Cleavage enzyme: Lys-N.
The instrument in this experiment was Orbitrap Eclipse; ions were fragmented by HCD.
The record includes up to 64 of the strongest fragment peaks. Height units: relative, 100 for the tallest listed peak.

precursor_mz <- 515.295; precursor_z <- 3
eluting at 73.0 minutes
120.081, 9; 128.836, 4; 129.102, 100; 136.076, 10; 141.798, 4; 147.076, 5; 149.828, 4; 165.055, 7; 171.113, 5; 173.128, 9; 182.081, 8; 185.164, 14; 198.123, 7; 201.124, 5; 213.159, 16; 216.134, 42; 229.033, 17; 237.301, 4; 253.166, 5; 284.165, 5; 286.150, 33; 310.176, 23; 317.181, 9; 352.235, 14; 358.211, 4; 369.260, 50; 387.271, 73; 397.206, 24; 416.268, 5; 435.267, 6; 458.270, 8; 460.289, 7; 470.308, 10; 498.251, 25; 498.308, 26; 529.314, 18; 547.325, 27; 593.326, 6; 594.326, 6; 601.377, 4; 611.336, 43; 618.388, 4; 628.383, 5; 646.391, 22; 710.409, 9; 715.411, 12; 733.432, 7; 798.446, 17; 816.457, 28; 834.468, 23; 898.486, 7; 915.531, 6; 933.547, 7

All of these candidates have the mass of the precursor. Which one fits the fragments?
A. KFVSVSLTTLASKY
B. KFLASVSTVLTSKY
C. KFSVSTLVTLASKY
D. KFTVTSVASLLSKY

B: KFLASVSTVLTSKY.

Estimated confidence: almost certain
Peaks accounted for: F immonium (120.081), Y immonium (136.076), y2-NH3++ (147.076), TV-CO internal (173.128), y1 (182.081), VL-CO internal (185.164), SK-H2O internal (198.123), TV internal (201.124), VL internal (213.159), SK internal (216.134), y2 (310.176), TSK internal (317.181), b7-H2O++ (358.211), y3 (397.206), b9-H2O++ (458.270), b4 (460.289), y4 (498.251), b5-H2O (529.314), b5 (547.325), y5-H2O (593.326), y5 (611.336), b6-H2O (628.383), b6 (646.391), y6 (710.409), b7-H2O (715.411), b7 (733.432), b8-H2O (816.457), b8 (834.468), y8 (898.486), b9-H2O (915.531), b9 (933.547)